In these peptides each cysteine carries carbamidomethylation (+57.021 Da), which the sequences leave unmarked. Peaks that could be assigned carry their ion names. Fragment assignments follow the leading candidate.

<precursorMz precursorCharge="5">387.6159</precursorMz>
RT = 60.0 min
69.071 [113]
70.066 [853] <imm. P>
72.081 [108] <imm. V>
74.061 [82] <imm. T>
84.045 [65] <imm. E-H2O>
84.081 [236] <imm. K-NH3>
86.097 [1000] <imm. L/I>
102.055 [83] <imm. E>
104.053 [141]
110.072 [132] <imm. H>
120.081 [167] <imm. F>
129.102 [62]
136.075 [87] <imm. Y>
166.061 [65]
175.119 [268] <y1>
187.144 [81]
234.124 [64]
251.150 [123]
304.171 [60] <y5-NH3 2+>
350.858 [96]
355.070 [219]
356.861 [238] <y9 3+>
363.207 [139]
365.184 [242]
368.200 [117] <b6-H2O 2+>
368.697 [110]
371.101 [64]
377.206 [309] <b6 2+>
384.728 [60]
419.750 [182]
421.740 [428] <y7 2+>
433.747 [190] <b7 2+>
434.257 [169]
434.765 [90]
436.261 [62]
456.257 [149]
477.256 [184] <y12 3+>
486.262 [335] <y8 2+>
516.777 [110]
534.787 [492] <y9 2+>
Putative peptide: KYRGFTIPEAFRGVHR
Probability correct: 90%
Modifications: none
Molecular formula: C89H136N28O21
Theoretical neutral mass: 1933.0435 Da
Precursor mass error: -0.2 ppm
Explained intensity: 70%
Protein match: Chloride intracellular channel protein 1 (CLIC1, O00299)
Residues: 193-208
Taxon: Homo sapiens
Order taken from the database: K1-G4, F5-T6, A10-H15

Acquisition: Sample origin: Homo sapiens. Protease used: trypsin. Peptide fragmentation: HCD.